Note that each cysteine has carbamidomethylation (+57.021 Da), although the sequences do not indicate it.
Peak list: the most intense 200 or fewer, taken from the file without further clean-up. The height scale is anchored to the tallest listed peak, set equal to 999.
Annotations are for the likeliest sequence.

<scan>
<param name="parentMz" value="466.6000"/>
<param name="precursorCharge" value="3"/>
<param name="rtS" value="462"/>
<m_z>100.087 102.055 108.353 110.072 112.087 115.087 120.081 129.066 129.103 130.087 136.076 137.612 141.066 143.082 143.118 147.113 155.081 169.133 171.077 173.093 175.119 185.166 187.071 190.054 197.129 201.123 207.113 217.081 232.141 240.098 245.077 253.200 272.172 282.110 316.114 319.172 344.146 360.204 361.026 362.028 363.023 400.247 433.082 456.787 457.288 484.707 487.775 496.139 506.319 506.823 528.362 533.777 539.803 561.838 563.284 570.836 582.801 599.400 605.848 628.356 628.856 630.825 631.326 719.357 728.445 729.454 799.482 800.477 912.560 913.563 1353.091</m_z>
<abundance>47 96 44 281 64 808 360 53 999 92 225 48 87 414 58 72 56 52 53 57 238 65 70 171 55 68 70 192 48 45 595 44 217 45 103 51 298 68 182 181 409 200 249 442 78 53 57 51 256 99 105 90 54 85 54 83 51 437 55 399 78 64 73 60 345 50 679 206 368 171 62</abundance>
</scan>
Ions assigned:
175.12: y1
272.17: y2
528.36: y4
599.40: y5
728.45: y6
799.48: y7
400.25: y7++
912.56: y8
456.79: y8++
506.32: y9++
570.84: y10++
628.36: y11++
143.08: b2
561.84: y10-H2O++
240.10: b3-H2O
115.09: a2
187.07: int. AD
217.08: int. DE-CO
245.08: int. DE
316.11: int. ADE
344.15: int. DEV
102.06: E immonium
112.09: R-NH3 immonium
457.29: y8++ iso1
506.82: y9++ iso1
628.86: y11++ iso1
729.45: y6 iso1
913.56: y8 iso1
Assignment: AADEVLAEAKKPR
Probability: 0.90
Mods: none; Chemical formula: C60H104N18O20; Precursor mass error: +7.7 ppm; Matched intensity: 57%; Bonds covered: 10 of 12; Species: Homo sapiens; Precursor neutral mass: 1396.778 Da; Stretches of unproven order: none

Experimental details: organism=Homo sapiens. The digest was prepared with trypsin. Dissociation method: HCD.